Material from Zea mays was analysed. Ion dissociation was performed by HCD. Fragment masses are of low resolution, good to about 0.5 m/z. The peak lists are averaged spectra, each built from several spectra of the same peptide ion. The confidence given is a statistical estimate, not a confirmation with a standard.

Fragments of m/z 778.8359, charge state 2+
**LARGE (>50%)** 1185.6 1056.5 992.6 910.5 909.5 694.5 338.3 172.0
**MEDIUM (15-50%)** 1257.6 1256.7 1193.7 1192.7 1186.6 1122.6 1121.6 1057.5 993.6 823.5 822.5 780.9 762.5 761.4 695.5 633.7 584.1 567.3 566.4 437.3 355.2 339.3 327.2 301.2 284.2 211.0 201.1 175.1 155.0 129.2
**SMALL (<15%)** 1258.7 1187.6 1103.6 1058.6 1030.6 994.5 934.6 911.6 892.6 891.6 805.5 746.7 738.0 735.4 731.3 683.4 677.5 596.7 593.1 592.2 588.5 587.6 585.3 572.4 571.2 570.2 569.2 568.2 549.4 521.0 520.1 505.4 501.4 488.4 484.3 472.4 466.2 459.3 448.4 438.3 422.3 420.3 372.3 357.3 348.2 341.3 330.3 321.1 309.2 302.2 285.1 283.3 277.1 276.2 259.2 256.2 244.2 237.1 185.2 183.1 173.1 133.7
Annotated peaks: {"175.1": "y1", "338.3": "y2", "437.3": "y3", "566.4": "y4", "694.5": "y5", "822.5": "y6", "909.5": "y7", "1056.5": "y8", "1185.6": "y9", "1256.7": "y10", "172.0": "b2", "301.2": "b3", "372.3": "b4", "501.4": "b5", "735.4": "b7", "420.3": "y3-NH3", "805.5": "y6-NH3", "891.6": "y7-H2O", "284.2": "b3-NH3", "355.2": "b4-NH3", "484.3": "b5-NH3", "438.3": "y3 isotope", "567.3": "y4 isotope", "695.5": "y5 isotope", "823.5": "y6 isotope", "910.5": "y7 isotope", "1057.5": "y8 isotope", "1186.6": "y9 isotope", "1257.6": "y10 isotope"}
Top hit: GNEAEM(+15.99)SQQEVYR (prob. 99%)
PTMs: oxidation on M6
Matched intensity: 50%
Residues the ladder does not order: G1-N2